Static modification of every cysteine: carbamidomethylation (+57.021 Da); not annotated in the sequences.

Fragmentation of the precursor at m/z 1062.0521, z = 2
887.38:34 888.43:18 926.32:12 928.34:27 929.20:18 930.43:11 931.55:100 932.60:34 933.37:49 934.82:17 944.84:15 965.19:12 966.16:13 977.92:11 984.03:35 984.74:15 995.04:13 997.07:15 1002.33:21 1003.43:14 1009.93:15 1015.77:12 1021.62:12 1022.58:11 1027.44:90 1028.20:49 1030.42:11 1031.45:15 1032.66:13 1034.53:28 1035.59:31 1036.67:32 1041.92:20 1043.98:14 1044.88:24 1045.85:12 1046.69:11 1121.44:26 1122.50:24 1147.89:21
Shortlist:
1. GDLLIEFDVSFPDVISAASK, 60%
2. something else, 40%
Fragment matches:
| m/z | ion |
|---|---|
| 887.38 | y9 |
| 888.43 | y9 13C |
| 1002.33 | b9 |
| 1003.43 | b9 13C |
| 1034.53 | y10 |
| 1121.44 | y11 |

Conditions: Proteolysis: trypsin. The data were collected using CID fragmentation. Fragment masses are of low resolution, good to about 0.5 m/z.